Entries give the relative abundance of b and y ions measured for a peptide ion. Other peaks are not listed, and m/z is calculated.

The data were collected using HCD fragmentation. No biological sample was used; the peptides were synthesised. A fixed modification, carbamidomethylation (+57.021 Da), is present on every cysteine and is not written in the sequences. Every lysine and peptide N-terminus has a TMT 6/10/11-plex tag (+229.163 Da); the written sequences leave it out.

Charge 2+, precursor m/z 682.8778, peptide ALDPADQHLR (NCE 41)
175.119   33 = y1+
288.203   5 = y2+
301.207   31 = b1+
414.291   12 = b2+
425.262   7 = y3+
529.318   75 = b3+
553.320   54 = y4+
626.371   2 = b4+
668.347   1 = y5+
697.408   4 = b5+
739.385   1 = y6+
812.435   23 = b6+
836.437   100 = y7+
940.494   16 = b7+
951.464   2 = y8+
1064.548   2 = y9+
1077.553   1 = b8+

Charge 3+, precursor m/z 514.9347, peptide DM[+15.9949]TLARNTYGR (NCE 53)
175.119   95 = y1+
232.140   36 = y2+
345.197   100 = b1+
383.701   4 = y6++
395.204   42 = y3+
419.220   5 = y7++
475.762   87 = y8++
492.233   11 = b2+
496.251   39 = y4+
526.286   8 = y9++
593.280   35 = b3+
610.294   52 = y5+
706.364   4 = b4+
777.401   9 = b5+
837.433   2 = y7+
933.503   10 = b6+

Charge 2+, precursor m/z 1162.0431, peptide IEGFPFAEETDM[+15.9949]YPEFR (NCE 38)
175.119   33 = y1+
322.187   69 = y2+
343.254   65 = b1+
451.230   2 = y3+
472.297   74 = b2+
529.318   94 = b3+
548.283   33 = y4+
676.387   100 = b4+
711.346   17 = y5+
773.440   7 = b5+
858.381   12 = y6+
920.508   18 = b6+
991.545   13 = b7+
1120.588   12 = b8+
1249.630   6 = b9+
1350.678   2 = b10+
1465.705   11 = b11+

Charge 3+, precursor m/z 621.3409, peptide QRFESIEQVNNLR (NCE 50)
120.081   69 = imm F
175.119   100 = y1+
257.669   24 = b2++
288.203   16 = y2+
331.203   2 = b3++
358.229   45 = b1+
395.724   27 = b4++
402.246   11 = y3+
439.240   33 = b5++
495.782   15 = b6++
514.330   6 = b2+
516.289   17 = y4+
560.303   39 = b7++
615.357   15 = y5+
624.333   15 = b8++
743.416   14 = y6+
790.441   12 = b4+
844.452   2 = b12++
872.458   12 = y7+
877.473   11 = b5+
985.543   3 = y8+
990.557   5 = b6+
1072.575   6 = y9+
1119.600   14 = b7+
1201.617   2 = y10+
1247.658   3 = b8+
1348.686   2 = y11+

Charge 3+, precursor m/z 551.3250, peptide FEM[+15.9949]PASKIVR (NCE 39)
175.119   100 = y1+
274.187   6 = y2+
372.768   13 = y4++
377.239   25 = b1+
387.271   5 = y3+
416.284   6 = y5++
451.803   3 = y6++
500.329   45 = y7++
506.281   44 = b2+
573.847   4 = y8++
633.352   10 = b7++
638.368   2 = y9++
653.317   15 = b3+
689.894   6 = b8++
739.428   4 = b9++
831.561   4 = y5+
902.598   2 = y6+
999.651   8 = y7+
1275.729   4 = y9+

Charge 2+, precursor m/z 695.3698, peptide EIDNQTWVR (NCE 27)
175.119   48 = y1+
274.187   4 = y2+
359.213   31 = b1+
460.267   5 = y3+
472.297   13 = b2+
561.314   4 = y4+
587.324   100 = b3+
689.373   4 = y5+
701.367   5 = b4+
803.416   83 = y6+
829.425   9 = b5+
918.443   11 = y7+
930.473   20 = b6+
1031.527   13 = y8+
1116.552   8 = b7+
1215.621   14 = b8+

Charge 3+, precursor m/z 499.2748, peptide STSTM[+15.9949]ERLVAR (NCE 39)
175.119   100 = y1+
246.156   25 = y2+
307.708   47 = y5++
317.202   13 = b1+
345.224   40 = y3+
372.230   28 = y6++
418.250   26 = b2+
458.309   64 = y4+
505.282   42 = b3+
519.758   19 = b7++
576.300   15 = b8++
590.311   4 = y10++
606.330   43 = b4+
614.410   4 = y5+
625.834   17 = b9++
661.353   17 = b10++
753.365   4 = b5+

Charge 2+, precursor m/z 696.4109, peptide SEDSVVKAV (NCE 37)
317.202   18 = b1+
446.245   19 = b2+
546.381   48 = y3+
561.272   100 = b3+
602.353   62 = b7++
637.871   26 = b8++
645.450   28 = y4+
648.304   46 = b4+
744.518   6 = y5+
747.372   73 = b5+
831.550   48 = y6+
846.441   57 = b6+
946.577   12 = y7+
1075.620   9 = y8+

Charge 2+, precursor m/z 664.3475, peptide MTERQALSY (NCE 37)
182.081   100 = y1+
269.113   89 = y2+
361.211   54 = b1+
374.205   70 = b4++
438.234   41 = b5++
462.258   36 = b2+
473.753   59 = b6++
530.295   52 = b7++
573.811   59 = b8++
591.301   95 = b3+
737.394   46 = y6+
747.402   48 = b4+
946.498   29 = b6+
967.484   66 = y8+